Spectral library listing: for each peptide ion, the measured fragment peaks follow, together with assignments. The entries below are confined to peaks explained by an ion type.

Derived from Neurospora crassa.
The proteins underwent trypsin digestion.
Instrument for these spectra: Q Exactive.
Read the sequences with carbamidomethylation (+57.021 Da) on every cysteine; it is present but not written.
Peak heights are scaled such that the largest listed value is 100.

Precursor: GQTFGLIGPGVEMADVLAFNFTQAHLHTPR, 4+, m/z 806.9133
(272.173 100%) <y_2>
(120.081 89%) <F immonium>
(510.281 85%) <y_4>
(373.220 80%) <y_3>
(770.395 80%) <y_13++>
(760.425 69%) <y_6>
(831.459 63%) <y_7>
(623.365 61%) <y_5>
(734.879 57%) <y_12++>
(186.088 57%) <b_2>
(1060.566 54%) <y_9>
(826.939 50%) <y_14++>
(155.082 48%) <internal GP>
(661.343 47%) <y_11++>
(212.104 47%) <internal GPG>
(959.518 44%) <y_8>
(269.125 40%) <b_3-H2O>
(262.119 39%) <internal FN>
(104.054 39%) <M immonium>
(287.136 37%) <b_3>
(383.192 37%) <internal PGVE>
(175.119 35%) <y_1>
(306.146 33%) <internal TFG>
(586.299 32%) <b_6-H2O>
(254.150 31%) <internal PGV>
(1321.679 31%) <y_11>
(934.484 31%) <y_16++ isotope>
(169.062 30%) <b_2-NH3>
(1207.638 29%) <y_10>
(699.388 27%) <b_7-H2O>
(311.172 26%) <internal GPGV>
(1468.742 25%) <y_12>
(1539.783 24%) <y_13>
(249.124 23%) <internal TF>
(286.141 23%) <internal GVE>
(818.420 23%) <y_14-NH3++>
(969.497 22%) <y_17++>
(318.113 22%) <internal MAD>
(530.787 21%) <y_9++>
(717.394 21%) <b_7>
(102.056 20%) <E immonium>
(221.129 20%) <internal TF-CO>
(933.986 20%) <y_16++>
(1099.553 19%) <y_19++>
(399.224 19%) <internal ADVL>
Estimated probability: 0.99

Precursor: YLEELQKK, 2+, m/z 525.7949
(136.076 100%) <Y immonium>
(249.160 51%) <a_2>
(129.103 22%) <y_1-H2O>
(774.437 22%) <y_6>
(275.208 10%) <y_2>
(242.150 8%) <internal LQ>
(887.520 8%) <y_7>
(645.395 8%) <y_5>
(277.155 7%) <b_2>
(101.072 7%) <Q immonium>
(259.092 6%) <internal EE>
(147.113 6%) <y_1>
(756.427 6%) <y_6-H2O>
(372.179 5%) <internal LEE>
(102.056 5%) <E immonium>
(386.241 5%) <y_3-NH3>
(130.087 5%) <y_1-NH3>
(516.353 5%) <y_4>
(354.168 5%) <internal LEE-H2O>
(385.256 4%) <y_3-H2O>
(215.140 4%) <internal LE-CO>
(403.269 4%) <y_3>
(243.134 4%) <internal LE>
(257.161 3%) <internal QK>
(378.716 3%) <y_6-H2O++>
Estimated probability: 0.99

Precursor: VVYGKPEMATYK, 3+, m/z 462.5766
(129.103 100%) <y_1-H2O>
(171.150 46%) <a_2>
(136.076 39%) <Y immonium>
(839.397 29%) <y_7>
(147.113 21%) <y_1>
(130.086 12%) <y_1-NH3>
(199.145 7%) <b_2>
(613.302 7%) <y_5>
(358.143 7%) <internal PEM>
(310.177 6%) <y_2>
(429.178 6%) <internal PEMA>
(411.224 5%) <y_3>
(742.341 5%) <y_6>
(482.260 4%) <y_4>
(530.228 3%) <internal PEMAT>
(102.056 3%) <E immonium>
(420.202 3%) <y_7++>
(821.378 2%) <y_7-H2O>
(104.053 2%) <M immonium>
(693.290 2%) <internal PEMATY>
(101.108 1%) <K immonium>
(464.253 1%) <y_4-H2O>
Estimated probability: 0.99

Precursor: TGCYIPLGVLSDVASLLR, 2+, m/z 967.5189
(1339.793 100%) <y_13>
(319.109 52%) <b_3>
(175.119 36%) <y_1>
(136.076 34%) <Y immonium>
(133.043 26%) <C(cam) immonium>
(658.428 19%) <y_6>
(973.564 16%) <y_9>
(482.175 9%) <b_4>
(595.257 8%) <b_5>
(1129.668 8%) <y_11>
(183.150 8%) <internal IP-CO>
(201.125 7%) <internal LS>
(454.178 6%) <a_4>
(860.490 6%) <y_8>
(213.160 5%) <internal VL>
(567.264 5%) <a_5>
(218.059 5%) <internal GC>
(1258.608 5%) <b_12-H2O>
(211.144 4%) <internal IP>
(159.079 4%) <b_2>
Estimated probability: 0.99

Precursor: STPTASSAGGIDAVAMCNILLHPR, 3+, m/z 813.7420
(272.172 100%) <y_2>
(1224.637 74%) <y_10>
(409.232 62%) <y_3>
(635.401 55%) <y_5>
(175.119 44%) <y_1>
(1022.562 43%) <y_8>
(1153.599 39%) <y_9>
(252.135 37%) <internal PTA-H2O>
(522.317 36%) <y_4>
(110.072 27%) <H immonium>
(862.526 27%) <y_7>
(161.092 21%) <a_2>
(357.178 17%) <internal PTAS>
(270.145 16%) <internal PTA>
(343.163 15%) <internal GGID>
(286.140 15%) <b_3>
(189.087 14%) <b_2>
(1323.703 13%) <y_11>
(104.054 13%) <M immonium>
(1509.761 12%) <y_13>
(133.043 11%) <C(cam) immonium>
(299.173 11%) <internal AGGI>
Estimated probability: 0.99

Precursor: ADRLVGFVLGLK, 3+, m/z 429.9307
(120.081 100%) <F immonium>
(317.219 56%) <y_3>
(343.173 55%) <b_3>
(147.113 49%) <y_1>
(612.348 44%) <b_6>
(129.103 42%) <y_1-H2O>
(731.419 38%) <a_7>
(759.417 38%) <b_7>
(130.087 32%) <y_1-NH3>
(529.373 25%) <y_5>
(260.199 18%) <y_2>
(270.182 18%) <internal LVG>
(456.252 17%) <b_4>
(428.263 15%) <a_4>
(527.334 15%) <a_5>
(555.325 12%) <b_5>
(584.351 10%) <a_6>
(304.167 8%) <internal VGF>
(242.188 4%) <y_2-H2O>
(112.088 3%) <R-NH3 immonium>
(326.147 3%) <b_3-NH3>
Estimated probability: 0.99